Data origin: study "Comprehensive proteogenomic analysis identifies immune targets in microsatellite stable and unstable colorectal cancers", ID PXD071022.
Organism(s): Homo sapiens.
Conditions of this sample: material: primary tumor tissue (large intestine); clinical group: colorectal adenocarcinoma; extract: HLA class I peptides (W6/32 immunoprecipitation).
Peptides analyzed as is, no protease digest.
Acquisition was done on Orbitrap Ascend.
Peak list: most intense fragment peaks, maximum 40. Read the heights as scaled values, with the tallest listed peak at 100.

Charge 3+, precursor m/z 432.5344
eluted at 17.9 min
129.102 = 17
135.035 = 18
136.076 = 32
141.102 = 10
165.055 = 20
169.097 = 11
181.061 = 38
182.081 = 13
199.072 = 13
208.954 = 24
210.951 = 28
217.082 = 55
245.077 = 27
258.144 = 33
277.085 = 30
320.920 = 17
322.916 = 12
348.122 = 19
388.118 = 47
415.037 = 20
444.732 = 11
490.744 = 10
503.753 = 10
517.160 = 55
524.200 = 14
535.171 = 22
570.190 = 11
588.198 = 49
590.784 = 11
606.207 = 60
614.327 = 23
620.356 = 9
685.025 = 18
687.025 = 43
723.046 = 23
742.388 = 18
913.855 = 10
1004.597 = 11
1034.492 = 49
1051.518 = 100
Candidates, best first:
* DEAEREKQQY [90%]
Formula: C53H82N16O22
Matched intensity: 29%
Backbone bonds with an ion: 4 of 9
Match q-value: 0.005
Source protein: SWI/SNF-related matrix-associated actin-dependent regulator of chromatin subfamily E member 1-related (HMG20B, Q9P0W2)
Location: 121-130
Species: Homo sapiens
What each peak is: 182.081 -> y1+, 490.744 -> y7++, 1051.518 -> y8+, 590.784 -> y9++, 245.077 -> b2+, 1034.492 -> y8-NH3+, 217.082 -> a2+, 136.076 -> imm(Y)